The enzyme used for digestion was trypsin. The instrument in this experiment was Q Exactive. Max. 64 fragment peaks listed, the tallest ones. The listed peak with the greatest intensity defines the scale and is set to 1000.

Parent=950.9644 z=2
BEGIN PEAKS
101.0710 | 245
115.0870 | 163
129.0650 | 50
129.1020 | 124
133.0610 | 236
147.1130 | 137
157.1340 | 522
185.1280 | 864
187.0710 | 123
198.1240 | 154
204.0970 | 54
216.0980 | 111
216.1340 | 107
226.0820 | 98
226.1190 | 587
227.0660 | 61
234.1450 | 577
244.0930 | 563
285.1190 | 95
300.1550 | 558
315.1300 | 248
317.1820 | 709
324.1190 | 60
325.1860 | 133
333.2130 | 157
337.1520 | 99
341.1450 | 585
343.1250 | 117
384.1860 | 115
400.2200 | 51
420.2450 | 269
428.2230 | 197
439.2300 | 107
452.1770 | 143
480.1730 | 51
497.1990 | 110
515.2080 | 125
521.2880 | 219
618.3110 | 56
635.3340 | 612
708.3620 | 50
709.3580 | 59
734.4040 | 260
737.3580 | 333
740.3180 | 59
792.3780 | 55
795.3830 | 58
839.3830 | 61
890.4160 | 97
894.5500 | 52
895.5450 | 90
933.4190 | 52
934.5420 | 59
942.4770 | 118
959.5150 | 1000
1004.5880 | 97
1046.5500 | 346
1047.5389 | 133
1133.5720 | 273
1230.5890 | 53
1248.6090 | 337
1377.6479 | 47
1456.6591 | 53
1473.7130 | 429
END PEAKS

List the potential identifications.
LADQPQDSSPQVNTSVSK, 99%

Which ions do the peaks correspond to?
147.1130 (y1), 234.1450 (y2), 333.2130 (y3), 420.2450 (y4), 521.2880 (y5), 635.3340 (y6), 734.4040 (y7), 959.5150 (y9), 1046.5500 (y10), 1133.5720 (y11), 1248.6090 (y12), 1473.7130 (y14), 737.3580 (y14^2), 185.1280 (b2), 300.1550 (b3), 129.1020 (y1-H2O), 216.1340 (y2-H2O), 618.3110 (y6-NH3), 942.4770 (y9-NH3), 1230.5890 (y12-H2O), 792.3780 (y15-H2O^2), 157.1340 (a2), 187.0710 (internal AD), 198.1240 (internal QP-CO), 216.0980 (internal NT), 226.1190 (internal QP), 244.0930 (internal DQ), 315.1300 (internal ADQ), 325.1860 (internal PQV), 341.1450 (internal DQP), 439.2300 (internal PQVN), 515.2080 (internal PQDSS), 101.0710 (imm Q)

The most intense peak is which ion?
The m/z 959.5150 peak is y9, meaning the last 9 residues (PQVNTSVSK), charge 1+.

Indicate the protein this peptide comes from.
3-isopropylmalate dehydratase (leu-2, Q7RZ87), residues 519 to 536.

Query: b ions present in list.
b2 and b3.